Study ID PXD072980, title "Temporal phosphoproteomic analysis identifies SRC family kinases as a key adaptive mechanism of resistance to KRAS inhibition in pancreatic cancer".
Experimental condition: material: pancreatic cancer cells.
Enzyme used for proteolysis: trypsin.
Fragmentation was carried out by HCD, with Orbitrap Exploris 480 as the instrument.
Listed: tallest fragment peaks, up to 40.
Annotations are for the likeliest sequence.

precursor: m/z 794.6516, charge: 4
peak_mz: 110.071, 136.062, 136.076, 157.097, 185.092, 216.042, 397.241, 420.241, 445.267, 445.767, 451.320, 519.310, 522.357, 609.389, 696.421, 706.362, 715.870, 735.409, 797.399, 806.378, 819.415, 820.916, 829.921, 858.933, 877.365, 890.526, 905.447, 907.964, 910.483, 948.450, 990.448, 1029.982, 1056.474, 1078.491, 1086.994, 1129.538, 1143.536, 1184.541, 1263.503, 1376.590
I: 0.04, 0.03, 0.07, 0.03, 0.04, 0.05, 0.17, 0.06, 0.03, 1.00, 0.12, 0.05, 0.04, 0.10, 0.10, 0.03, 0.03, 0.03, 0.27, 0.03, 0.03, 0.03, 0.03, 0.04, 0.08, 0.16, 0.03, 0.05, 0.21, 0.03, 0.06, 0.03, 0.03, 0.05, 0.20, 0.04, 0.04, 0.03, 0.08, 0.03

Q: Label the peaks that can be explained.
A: 451.320 is y1, 522.357 is y2, 609.389 is y3, 696.421 is y4, 397.241 is y5^2, 890.526 is y6, 445.767 is y6^2, 420.241 is b1, 519.310 is b2, 797.399 is b4, 910.483 is b5, 829.921 is b12^2, 907.964 is b14^2, 1086.994 is b16^2, 1143.536 is b17^2, 706.362 is b10-18^2, 820.916 is b12-18^2, 1078.491 is b16-17^2, 157.097 is int GV, 185.092 is int PS, 110.071 is immonium H, 136.076 is immonium Y, 216.042 is immonium Y(ph)

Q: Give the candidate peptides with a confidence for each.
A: (tmtpro)-DVYDIPPSHTTQGVY(ph)DIPPSSAK(tmtpro), 90%

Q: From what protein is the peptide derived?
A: Enhancer of filamentation 1 (NEDD9, Q14511), residues 175 to 197.

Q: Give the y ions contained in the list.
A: y1, y2, y3, y4, y5 and y6.